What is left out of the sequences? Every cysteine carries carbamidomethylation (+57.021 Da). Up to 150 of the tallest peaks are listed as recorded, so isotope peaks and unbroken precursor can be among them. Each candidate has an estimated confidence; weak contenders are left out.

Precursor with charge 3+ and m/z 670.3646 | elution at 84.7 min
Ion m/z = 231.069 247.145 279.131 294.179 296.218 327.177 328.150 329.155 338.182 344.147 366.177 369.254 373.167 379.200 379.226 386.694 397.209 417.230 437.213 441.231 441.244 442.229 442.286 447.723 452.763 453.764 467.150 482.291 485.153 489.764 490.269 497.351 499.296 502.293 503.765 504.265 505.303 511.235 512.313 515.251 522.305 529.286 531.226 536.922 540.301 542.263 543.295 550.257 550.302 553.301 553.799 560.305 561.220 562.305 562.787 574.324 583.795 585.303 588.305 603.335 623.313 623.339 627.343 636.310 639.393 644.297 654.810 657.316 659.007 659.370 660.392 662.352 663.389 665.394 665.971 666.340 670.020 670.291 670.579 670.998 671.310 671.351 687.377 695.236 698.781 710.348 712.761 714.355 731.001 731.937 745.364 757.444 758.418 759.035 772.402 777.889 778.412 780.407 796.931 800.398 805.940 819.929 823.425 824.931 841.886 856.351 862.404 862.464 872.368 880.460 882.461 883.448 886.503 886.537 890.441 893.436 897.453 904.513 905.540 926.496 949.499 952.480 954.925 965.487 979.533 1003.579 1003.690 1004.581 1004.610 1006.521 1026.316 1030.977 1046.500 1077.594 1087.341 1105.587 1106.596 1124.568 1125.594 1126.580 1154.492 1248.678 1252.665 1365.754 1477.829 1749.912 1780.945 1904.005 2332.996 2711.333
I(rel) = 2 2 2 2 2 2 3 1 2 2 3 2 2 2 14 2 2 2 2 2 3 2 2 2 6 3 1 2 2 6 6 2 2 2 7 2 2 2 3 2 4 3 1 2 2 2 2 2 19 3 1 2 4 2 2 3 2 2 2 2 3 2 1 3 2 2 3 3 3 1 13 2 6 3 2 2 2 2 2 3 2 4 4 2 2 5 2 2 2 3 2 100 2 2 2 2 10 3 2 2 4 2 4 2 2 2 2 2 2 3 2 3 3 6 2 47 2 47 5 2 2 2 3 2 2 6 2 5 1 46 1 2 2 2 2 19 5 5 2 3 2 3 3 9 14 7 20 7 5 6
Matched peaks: 294.179 -> y2 +FK, 623.313 -> y5 +TNN, 710.348 -> y6 +S, 823.425 -> y7 +L, 880.460 -> y8 +G, 1124.568 -> y10 +PF, 562.787 -> y10++, 1252.665 -> y11 +K, 1365.754 -> y12 +L, 862.464 -> y15++ +NMI, 1780.945 -> y16 +G, 531.226 -> b5, 644.297 -> b6 +I, 796.931 -> y14-NH3++, 882.461 -> y16-NH3++, 585.303 -> b11-NH3++
Peptide: DLGNMILKPFGLSTNNFK, 90%
Calculated mass: 2008.0452 Da | Intensity explained: 9% | Precursor neutral mass: 2008.072 Da | Residues whose order the peaks leave open: D1-L2, N4-M5, P9-F10, T14-N16, F17-K18

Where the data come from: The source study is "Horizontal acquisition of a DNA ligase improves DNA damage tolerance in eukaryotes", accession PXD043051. In terms of species, the sample is from Adineta vaga. Recorded for this sample: material: whole animal soluble protein extract. Proteins were cut into peptides with trypsin. What were the spectra measured on? timsTOF Pro.